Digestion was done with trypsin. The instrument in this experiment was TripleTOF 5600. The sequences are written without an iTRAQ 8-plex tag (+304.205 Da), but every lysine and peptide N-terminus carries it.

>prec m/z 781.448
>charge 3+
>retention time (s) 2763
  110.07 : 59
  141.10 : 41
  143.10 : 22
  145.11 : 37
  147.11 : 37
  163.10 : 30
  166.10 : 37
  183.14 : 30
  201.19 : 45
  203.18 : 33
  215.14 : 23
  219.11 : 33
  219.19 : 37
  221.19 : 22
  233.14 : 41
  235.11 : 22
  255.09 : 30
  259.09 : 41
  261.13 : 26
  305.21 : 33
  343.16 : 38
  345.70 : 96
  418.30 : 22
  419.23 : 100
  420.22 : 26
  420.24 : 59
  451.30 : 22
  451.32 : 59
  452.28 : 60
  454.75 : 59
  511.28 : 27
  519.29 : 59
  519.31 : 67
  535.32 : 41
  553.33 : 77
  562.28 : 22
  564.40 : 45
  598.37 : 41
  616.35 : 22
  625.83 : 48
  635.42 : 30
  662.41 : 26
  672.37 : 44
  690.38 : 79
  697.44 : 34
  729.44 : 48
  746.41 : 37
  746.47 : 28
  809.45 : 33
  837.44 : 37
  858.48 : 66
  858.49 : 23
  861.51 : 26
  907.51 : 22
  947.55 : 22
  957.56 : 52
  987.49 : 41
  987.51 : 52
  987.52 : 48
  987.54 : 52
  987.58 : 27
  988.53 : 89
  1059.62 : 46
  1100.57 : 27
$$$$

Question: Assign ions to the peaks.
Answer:
b1	420.24
y1	451.32
b2	519.31
y3	697.44
b4	729.44
b5	858.48
y5	957.56
b6	987.54

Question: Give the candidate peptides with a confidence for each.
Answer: DVPIEEILATPYVFK (confidence 99%)

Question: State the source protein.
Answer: Ribosome maturation protein SDO1 homolog (TEU_04820, A0A097QTA4), residues 37 to 51.

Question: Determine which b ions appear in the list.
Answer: b1, b2, b4, b5 and b6.

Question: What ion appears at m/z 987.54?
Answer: The ion at m/z 987.54 is b6, corresponding to the first 6 residues (DVPIEE), charge 1+.

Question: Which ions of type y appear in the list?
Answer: y1, y3 and y5.